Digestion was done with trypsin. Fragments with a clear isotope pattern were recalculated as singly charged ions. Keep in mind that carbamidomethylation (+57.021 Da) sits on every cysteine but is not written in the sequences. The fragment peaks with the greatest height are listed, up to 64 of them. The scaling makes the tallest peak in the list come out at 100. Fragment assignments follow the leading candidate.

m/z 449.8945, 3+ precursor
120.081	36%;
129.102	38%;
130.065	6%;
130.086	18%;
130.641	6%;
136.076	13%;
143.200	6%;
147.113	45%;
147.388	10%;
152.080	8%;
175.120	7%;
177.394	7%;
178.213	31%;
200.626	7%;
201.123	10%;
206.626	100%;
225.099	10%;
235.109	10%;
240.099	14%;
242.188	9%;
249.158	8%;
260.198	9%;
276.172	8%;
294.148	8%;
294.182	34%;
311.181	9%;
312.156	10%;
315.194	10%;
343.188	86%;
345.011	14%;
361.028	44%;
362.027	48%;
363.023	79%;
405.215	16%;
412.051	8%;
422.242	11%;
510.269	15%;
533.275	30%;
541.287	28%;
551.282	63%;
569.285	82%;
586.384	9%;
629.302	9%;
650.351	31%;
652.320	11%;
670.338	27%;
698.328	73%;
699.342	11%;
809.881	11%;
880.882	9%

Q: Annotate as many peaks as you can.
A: 147.113 [y1 +K], 294.182 [y2 +F], 422.242 [y3 +Q], 551.282 [y4 +E], 650.351 [y5 +V], 343.188 [b2 +RW], 569.285 [b4 +PE], 698.328 [b5 +E], 129.102 [y1-H2O], 130.086 [y1-NH3], 276.172 [y2-H2O], 405.215 [y3-NH3], 533.275 [y4-H2O], 315.194 [a2], 541.287 [a4], 120.081 [Imm-F]

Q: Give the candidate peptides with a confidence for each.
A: RWPEEVEQFK, 99%